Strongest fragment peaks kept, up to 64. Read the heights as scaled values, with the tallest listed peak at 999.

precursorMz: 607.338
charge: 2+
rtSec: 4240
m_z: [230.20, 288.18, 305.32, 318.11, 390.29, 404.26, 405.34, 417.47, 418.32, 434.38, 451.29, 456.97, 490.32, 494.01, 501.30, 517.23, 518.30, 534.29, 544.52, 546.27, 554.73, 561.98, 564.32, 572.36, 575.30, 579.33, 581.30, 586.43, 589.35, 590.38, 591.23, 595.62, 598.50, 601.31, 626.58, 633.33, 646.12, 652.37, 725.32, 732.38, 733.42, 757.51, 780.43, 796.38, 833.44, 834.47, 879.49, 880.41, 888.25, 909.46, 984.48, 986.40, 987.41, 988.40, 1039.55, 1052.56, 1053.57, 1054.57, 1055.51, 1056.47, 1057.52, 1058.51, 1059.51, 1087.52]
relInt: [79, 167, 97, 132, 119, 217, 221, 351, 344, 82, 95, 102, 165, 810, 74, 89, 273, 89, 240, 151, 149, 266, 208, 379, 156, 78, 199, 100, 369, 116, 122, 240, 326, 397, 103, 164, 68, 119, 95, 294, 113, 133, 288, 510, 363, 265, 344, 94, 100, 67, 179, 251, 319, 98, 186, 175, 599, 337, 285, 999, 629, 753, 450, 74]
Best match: [TMTpro]-LYAQVC[Carbamidomethyl]R 99%
Monoisotopic mass: 1212.6610 Da | Matched intensity: 16% | Residues whose order the peaks leave open: none
Fragment matches:
- y2-NH3, 318.11
- a1, 390.29
- b2, 581.30
- prec-H2O²⁺, 598.50
- y5, 633.33
- b3, 652.37
- b4, 780.43
- y6, 796.38
- b5, 879.49
- b5 isotope, 880.41
- b6, 1039.55

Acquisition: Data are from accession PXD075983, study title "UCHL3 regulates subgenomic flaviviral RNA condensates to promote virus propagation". Organism of origin: Homo sapiens. Proteolysis was carried out with trypsin. Acquisition details: instrument Q Exactive HF, fragmentation CID. Fragments were measured at unit resolution, so match them within 0.5 m/z.